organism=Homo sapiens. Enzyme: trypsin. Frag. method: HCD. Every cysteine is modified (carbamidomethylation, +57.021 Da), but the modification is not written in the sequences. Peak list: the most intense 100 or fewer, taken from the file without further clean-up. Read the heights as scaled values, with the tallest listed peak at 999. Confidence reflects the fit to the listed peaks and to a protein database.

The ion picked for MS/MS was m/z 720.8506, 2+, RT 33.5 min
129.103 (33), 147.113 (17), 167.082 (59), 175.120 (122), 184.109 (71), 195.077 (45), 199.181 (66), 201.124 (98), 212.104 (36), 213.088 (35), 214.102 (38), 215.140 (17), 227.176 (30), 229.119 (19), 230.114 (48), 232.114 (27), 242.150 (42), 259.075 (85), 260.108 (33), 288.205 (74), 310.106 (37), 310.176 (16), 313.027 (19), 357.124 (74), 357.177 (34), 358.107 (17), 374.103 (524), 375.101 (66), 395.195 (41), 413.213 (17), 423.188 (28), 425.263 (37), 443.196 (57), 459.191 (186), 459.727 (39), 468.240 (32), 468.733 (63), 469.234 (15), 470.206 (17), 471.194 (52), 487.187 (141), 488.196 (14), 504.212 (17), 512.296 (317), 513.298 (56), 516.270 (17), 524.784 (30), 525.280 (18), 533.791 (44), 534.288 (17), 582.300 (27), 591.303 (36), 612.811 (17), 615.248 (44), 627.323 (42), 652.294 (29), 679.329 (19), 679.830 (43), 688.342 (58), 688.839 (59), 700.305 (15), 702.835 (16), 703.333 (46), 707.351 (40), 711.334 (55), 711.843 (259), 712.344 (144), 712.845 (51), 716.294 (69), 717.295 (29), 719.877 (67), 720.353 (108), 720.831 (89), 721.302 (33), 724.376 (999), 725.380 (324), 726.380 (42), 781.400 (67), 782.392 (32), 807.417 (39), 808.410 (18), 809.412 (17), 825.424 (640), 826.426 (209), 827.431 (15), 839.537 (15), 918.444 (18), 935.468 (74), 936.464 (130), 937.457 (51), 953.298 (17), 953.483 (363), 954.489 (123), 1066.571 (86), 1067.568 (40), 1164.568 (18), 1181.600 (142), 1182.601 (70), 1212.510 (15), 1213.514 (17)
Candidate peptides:
1. QMDLQTPDSHLR [very high]
Modified residues: none
Molecular formula: C59H97N19O21S
Theoretical neutral mass: 1439.6827 Da
Error: +2.7 ppm
Share of listed intensity explained: 66%
Bond coverage: 10 of 11
Organism: Homo sapiens
Measured neutral mass: 1439.687 Da
Annotated peaks:
m/z 724.376: y6
m/z 825.424: y7
m/z 953.483: y8
m/z 725.380: y6 13C
m/z 512.296: y4
m/z 711.843: parent-H2O^2
m/z 826.426: y7 13C
m/z 712.344: parent-H2O^2 13C
m/z 1181.600: y10
m/z 936.464: y8-NH3
m/z 954.489: y8 13C
m/z 175.120: y1
m/z 201.124: DL-CO internal
m/z 1066.571: y9
m/z 935.468: y8-H2O
m/z 288.205: y2
m/z 357.124: b3-H2O
m/z 1182.601: y10 13C
m/z 468.733: y8-NH3^2
m/z 513.298: y4 13C
m/z 471.194: b4-NH3
m/z 712.845: parent-H2O^2 13C2
m/z 230.114: QT internal
m/z 533.791: y9^2
m/z 242.150: LQ internal
m/z 726.380: y6 13C2
m/z 627.323: y5
m/z 707.351: y6-NH3
m/z 1067.568: y9 13C
m/z 807.417: y7-H2O
m/z 425.263: y3
m/z 212.104: QT-H2O internal
m/z 591.303: y10^2
m/z 213.088: PD internal
m/z 357.177: DLQ internal
m/z 260.108: b2
m/z 468.240: y8-H2O^2
m/z 524.784: y9-H2O^2
m/z 232.114: a2
m/z 582.300: y10-H2O^2
m/z 229.119: DL internal
m/z 1164.568: y10-NH3
m/z 470.206: b4-H2O
m/z 413.213: y7^2
m/z 358.107: b3-NH3
m/z 700.305: b6-NH3
m/z 827.431: y7 13C2
m/z 469.234: y8-NH3^2 13C